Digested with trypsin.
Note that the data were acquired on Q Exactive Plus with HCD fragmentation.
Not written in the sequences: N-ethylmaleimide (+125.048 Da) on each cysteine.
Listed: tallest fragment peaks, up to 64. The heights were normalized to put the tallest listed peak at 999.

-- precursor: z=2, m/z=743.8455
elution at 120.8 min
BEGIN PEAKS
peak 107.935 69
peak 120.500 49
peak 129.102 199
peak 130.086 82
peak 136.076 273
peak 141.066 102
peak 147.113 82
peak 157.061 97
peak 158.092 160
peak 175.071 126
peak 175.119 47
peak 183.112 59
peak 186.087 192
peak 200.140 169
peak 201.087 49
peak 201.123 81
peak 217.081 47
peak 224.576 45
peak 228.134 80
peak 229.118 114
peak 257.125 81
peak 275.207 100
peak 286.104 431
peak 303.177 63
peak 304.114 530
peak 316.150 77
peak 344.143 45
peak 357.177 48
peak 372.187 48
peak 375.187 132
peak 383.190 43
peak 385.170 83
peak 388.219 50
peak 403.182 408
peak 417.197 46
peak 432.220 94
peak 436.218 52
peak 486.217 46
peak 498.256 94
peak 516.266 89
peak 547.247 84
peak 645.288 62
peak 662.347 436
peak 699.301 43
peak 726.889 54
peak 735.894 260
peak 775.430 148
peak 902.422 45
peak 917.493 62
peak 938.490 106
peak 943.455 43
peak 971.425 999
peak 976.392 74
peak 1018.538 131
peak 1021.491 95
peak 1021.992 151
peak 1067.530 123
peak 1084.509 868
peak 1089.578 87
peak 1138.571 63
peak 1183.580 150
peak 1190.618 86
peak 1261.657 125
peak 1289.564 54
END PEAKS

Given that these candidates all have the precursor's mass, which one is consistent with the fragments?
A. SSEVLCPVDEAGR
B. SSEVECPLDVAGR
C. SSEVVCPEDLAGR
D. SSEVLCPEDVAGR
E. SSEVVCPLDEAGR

SSEVLCPVDEAGR, listed as A. Matched b and y ions: 13 for A, 7 for B, 7 for C, 11 for D and 9 for E.

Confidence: secure, 99%
Explained peaks: y8 at 971.425, y9 at 1084.509, b3 at 304.114, b3-H2O at 286.104, b4 at 403.182, y1-NH3 at 158.092, y10 at 1183.580, a4 at 375.187, b2 at 175.071, internal EV at 229.118, b2-H2O at 157.061, b5-H2O at 498.256, y4 at 432.220, b5 at 516.266, y5 at 547.247, b4-H2O at 385.170, internal EV-CO at 201.123, internal SEV at 316.150, y3 at 303.177, internal EA at 201.087, y7++ at 372.187, y1 at 175.119, internal SE at 217.081, y8++ at 486.217, internal VDE at 344.143